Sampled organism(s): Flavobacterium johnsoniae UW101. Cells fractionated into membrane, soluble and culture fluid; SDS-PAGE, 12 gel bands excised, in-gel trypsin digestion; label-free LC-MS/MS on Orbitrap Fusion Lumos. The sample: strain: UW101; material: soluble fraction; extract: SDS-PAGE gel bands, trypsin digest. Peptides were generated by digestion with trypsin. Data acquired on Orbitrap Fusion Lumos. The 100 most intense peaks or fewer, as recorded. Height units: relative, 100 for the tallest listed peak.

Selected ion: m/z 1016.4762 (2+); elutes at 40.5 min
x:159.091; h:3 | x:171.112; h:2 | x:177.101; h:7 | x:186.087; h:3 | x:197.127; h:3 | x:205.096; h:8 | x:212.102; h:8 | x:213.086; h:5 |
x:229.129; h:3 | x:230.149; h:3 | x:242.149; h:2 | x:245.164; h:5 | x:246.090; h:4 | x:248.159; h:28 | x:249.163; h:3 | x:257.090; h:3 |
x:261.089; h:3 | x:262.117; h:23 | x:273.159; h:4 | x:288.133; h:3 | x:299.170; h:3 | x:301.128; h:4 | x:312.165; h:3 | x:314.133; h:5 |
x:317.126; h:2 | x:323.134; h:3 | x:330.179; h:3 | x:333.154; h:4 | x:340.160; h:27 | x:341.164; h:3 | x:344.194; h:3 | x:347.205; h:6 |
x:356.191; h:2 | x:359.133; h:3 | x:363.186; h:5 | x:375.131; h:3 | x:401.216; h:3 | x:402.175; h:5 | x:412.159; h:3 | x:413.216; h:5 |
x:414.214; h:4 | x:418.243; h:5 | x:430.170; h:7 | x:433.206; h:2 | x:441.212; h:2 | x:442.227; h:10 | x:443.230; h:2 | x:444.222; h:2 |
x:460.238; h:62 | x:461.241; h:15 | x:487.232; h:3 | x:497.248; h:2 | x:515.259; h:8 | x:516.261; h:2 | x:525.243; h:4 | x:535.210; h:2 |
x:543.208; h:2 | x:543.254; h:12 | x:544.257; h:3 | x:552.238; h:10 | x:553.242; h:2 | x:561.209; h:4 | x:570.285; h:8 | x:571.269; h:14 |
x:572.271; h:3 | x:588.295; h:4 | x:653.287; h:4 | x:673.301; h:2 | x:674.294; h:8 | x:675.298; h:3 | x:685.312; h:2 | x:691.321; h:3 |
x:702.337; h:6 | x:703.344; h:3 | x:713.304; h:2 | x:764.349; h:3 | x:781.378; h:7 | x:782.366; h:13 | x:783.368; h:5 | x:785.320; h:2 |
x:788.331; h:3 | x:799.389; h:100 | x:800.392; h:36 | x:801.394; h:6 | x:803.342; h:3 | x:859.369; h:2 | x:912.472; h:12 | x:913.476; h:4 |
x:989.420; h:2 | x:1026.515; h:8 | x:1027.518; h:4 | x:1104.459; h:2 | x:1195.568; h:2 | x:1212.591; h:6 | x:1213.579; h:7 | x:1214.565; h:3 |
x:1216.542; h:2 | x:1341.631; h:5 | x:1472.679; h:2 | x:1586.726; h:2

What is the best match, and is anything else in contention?
- GFGLANMEWNIPNQPDTK (99%)

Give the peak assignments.
799.389: y7
460.238: y4
800.392: y7 isotope
248.159: y2
340.160: internal-PNQ
262.117: b3
461.241: y4 isotope
571.269: y5-NH3
782.366: y7-NH3
912.472: y8
543.254: b6-NH3
552.238: internal-PNQPD
442.227: y4-H2O
674.294: b7-NH3
570.285: y5-H2O
205.096: b2
1026.515: y9
212.102: internal-PN
430.170: internal-EWN
177.101: a2
781.378: y7-H2O
702.337: y6
801.394: y7 2nd isotope
1212.591: y10
783.368: y7-NH3 isotope
363.186: y3
1341.631: y11
314.133: internal-PDT
213.086: internal-PD
414.214: internal-WNI
246.090: internal-NM
913.476: y8 isotope
1027.518: y9 isotope
588.295: y5
561.209: internal-NMEW
653.287: internal-PNQPDT
301.128: internal-WN
249.163: y2 isotope
544.257: b6-NH3 isotope
186.087: internal-AN
803.342: b8-NH3
375.131: internal-NME
230.149: y2-H2O
691.321: b7
675.298: b7-NH3 isotope
341.164: internal-PNQ isotope
412.159: internal-EWN-H2O
572.271: y5-NH3 isotope
299.170: internal-LAN
261.089: internal-ME
703.344: y6 isotope
159.091: immonium W
685.312: y6-NH3
317.126: internal-ANM
242.149: internal-GLA
1195.568: y10-NH3
553.242: internal-PNQPD isotope
443.230: y4-H2O isotope
989.420: b9-NH3
171.112: internal-GL
1586.726: y13
1216.542: b11-NH3
1472.679: y12
356.191: internal-GLAN

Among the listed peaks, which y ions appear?
y2, y3, y4, y5, y6, y7, y8, y9, y10, y11, y12 and y13.

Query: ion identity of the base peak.
You are looking at y7 at m/z 799.389, which corresponds to the last 7 residues (PNQPDTK), charge 1+.

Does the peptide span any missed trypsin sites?
Zero missed sites.